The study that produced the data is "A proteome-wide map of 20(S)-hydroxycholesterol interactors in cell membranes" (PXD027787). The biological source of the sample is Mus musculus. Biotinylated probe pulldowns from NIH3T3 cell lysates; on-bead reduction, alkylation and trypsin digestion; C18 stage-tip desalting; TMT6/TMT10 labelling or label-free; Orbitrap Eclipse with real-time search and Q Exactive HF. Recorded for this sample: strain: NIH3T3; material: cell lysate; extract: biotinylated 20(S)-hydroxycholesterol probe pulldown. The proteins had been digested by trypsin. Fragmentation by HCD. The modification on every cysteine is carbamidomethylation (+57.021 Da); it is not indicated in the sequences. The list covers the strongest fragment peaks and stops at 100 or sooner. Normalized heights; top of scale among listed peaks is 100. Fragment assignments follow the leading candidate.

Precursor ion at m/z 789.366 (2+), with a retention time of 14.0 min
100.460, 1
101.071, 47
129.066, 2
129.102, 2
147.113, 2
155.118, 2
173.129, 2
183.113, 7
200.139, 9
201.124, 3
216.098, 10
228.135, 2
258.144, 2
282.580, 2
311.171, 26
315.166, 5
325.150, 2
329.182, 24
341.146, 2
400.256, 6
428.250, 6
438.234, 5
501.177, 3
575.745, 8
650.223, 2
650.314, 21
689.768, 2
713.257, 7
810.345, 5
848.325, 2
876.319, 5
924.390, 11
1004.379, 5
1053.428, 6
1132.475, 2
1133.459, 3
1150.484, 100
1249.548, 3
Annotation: {"y1": 147.113, "y3": 438.234, "y5": 650.314, "y6": 810.345, "y7": 924.390, "y8": 1053.428, "y9": 1150.484, "y9++": 575.745, "y10": 1249.548, "b2": 201.124, "b3": 329.182, "b4": 428.250, "y1-H2O": 129.102, "y2-NH3": 258.144, "y9-H2O": 1132.475, "y9-NH3": 1133.459, "b2-H2O": 183.113, "b3-H2O": 311.171, "a2": 173.129, "a4": 400.256, "QV-CO internal": 200.139, "SQ internal": 216.098, "QV internal": 228.135, "SQV internal": 315.166, "PEN internal": 341.146, "PENC internal": 501.177, "PENCPD internal": 713.257, "imm(Q)": 101.071}
Matches: {"LSQVPENCPDYQK": "99%"}
Modifications: only the fixed ones
Formula: C67H104N18O24S
Calculated monoisotopic mass: 1576.7192 Da
Intensity explained: 93%
Neutral mass: 1576.717 Da
Stretches of unproven order: L1-S2, P9-D10, Y11-Q12